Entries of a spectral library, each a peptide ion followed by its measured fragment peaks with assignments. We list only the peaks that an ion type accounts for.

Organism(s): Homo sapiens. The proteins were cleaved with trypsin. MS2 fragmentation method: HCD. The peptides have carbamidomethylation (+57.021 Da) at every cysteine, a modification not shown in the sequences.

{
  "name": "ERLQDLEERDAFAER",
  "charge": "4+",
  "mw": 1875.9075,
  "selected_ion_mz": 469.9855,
  "mass_to_charge": [112.09, 120.08, 158.09, 175.12, 191.12, 201.09, 219.11, 268.14, 269.12, 286.15, 304.16, 375.20, 381.22, 398.25, 497.24, 509.28, 522.27, 527.29, 530.22, 561.76, 593.31, 624.31, 642.32, 708.33],
  "int": [12, 100, 13, 85, 6, 7, 6, 22, 20, 25, 23, 66, 30, 33, 8, 17, 21, 12, 9, 11, 19, 44, 93, 12],
  "assignment": ["imm. R-NH3", "imm. F", "y1-NH3+", "y1+", "b3-H2O++", "int(AE)", "int(AF)", "b2-H2O+", "b2-NH3+", "b2+", "y2+", "y3+", "b3-H2O+", "int(RLQ)", "y8++", "b4-H2O+", "y4+", "b4+", "int(EERD)", "y9++", "y5+", "b5-H2O+", "b5+", "y6+"]
}
Chance of being right: 0.99

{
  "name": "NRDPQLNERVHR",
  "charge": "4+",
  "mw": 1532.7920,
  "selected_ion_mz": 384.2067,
  "mass_to_charge": [110.07, 112.09, 175.12, 254.12, 271.15, 312.18, 340.18, 348.70, 386.18, 397.21, 405.72, 462.26, 483.23, 517.78, 526.29, 611.29],
  "int": [7, 5, 49, 5, 7, 5, 5, 7, 69, 13, 61, 100, 6, 58, 31, 20],
  "assignment": ["imm. H", "imm. R-NH3", "y1+", "b2-NH3+", "b2+", "y2+", "y5-NH3++", "y5++", "b3+", "y6-NH3++", "y6++", "y7++", "b4+", "y8-NH3++", "y8++", "b5+"]
}
Chance of being right: 0.99

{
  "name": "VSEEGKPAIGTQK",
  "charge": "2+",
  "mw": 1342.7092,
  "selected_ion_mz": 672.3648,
  "mass_to_charge": [129.10, 130.09, 147.11, 159.11, 169.10, 186.12, 187.11, 199.07, 217.08, 226.15, 230.11, 258.14, 259.09, 275.17, 297.16, 298.14, 315.17, 316.15, 346.12, 376.22, 415.23, 433.24, 445.20, 546.33, 617.36, 630.32, 696.41, 714.42, 899.54, 1028.57],
  "int": [76, 18, 31, 14, 22, 27, 16, 4, 15, 5, 5, 12, 5, 5, 4, 23, 6, 4, 10, 5, 4, 21, 5, 6, 4, 5, 9, 100, 32, 13],
  "assignment": ["y1-H2O+", "y1-NH3+", "y1+", "a2+", "b2-H2O+", "int(GK)", "b2+", "int(SE-H2O)", "int(SE)", "int(KP)", "int(TQ)", "y2-NH3+", "int(EE)", "y2+", "int(EGK-H2O)", "b3-H2O+", "int(EGK)", "b3+", "int(SEE)", "y3+", "y4-H2O+", "y4+", "b4+", "y5+", "y6+", "b6+", "y7-H2O+", "y7+", "y9+", "y10+"]
}
Chance of being right: 0.99

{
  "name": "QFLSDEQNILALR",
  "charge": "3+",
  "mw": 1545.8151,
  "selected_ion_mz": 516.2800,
  "mass_to_charge": [120.08, 157.13, 158.09, 175.12, 185.13, 200.14, 203.07, 228.13, 243.11, 248.14, 258.12, 259.11, 271.18, 276.13, 288.20, 332.11, 342.21, 355.12, 359.24, 371.21, 372.19, 373.14, 389.22, 458.24, 459.23, 472.33, 476.25, 573.27, 585.41, 591.28, 699.45, 702.31, 830.37],
  "int": [14, 3, 2, 29, 9, 4, 2, 2, 3, 8, 4, 3, 7, 8, 11, 3, 3, 2, 50, 4, 10, 2, 7, 2, 4, 100, 2, 9, 18, 8, 29, 7, 4],
  "assignment": ["imm. F", "int(LA-CO)", "y1-NH3+", "y1+", "int(LA)", "int(NI-CO)", "int(SD)", "int(NI)", "int(QN)", "a2+", "b2-H2O+", "b2-NH3+", "y2-NH3+", "b2+", "y2+", "int(SDE)", "y3-NH3+", "int(DEQ-H2O)", "y3+", "b3-H2O+", "b3-NH3+", "int(DEQ)", "b3+", "b4-H2O+", "b4-NH3+", "y4+", "b4+", "b5-H2O+", "y5+", "b5+", "y6+", "b6-H2O+", "b7-H2O+"]
}
Chance of being right: 0.99